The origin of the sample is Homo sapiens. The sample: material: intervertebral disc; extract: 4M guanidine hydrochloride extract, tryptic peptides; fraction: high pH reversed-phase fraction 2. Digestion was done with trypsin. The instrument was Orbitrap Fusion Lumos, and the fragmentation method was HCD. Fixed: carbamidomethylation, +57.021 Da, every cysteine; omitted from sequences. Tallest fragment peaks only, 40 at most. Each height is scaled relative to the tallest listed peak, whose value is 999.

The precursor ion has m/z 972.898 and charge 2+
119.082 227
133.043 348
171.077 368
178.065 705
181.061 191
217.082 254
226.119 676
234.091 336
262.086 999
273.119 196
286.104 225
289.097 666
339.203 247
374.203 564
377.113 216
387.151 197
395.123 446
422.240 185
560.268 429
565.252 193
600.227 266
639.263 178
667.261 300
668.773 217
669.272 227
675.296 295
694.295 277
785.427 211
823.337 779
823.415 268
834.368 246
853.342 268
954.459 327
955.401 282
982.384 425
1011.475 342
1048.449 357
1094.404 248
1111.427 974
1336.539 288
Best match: CQPSGHWEEPQITCTD - good, 90%
PTMs: only the fixed ones; Monoisotopic mass: 1943.7778 Da; Cleavages seen: 7 of 15; Source protein: Aggrecan core protein (ACAN, P16112); Position in protein: 2490-2505; Taxon: Homo sapiens; Precursor neutral mass: 1943.781 Da; Residues the ladder does not order: C1-Q2, P3-H6, P10-Q11, I12-T13, C14-D16
Annotation:
133.043 → a1
217.082 → y2-H2O
289.097 → b2
339.203 → int(PQI)
377.113 → y3-H2O
395.123 → y3
565.252 → int(PSGHW)
639.263 → a6
667.261 → b6
668.773 → b11 2+
669.272 → b11 2+ isotope
694.295 → int(PSGHWE)
834.368 → y7
853.342 → b7
982.384 → b8
1094.404 → b9-NH3
1111.427 → b9
1336.539 → b11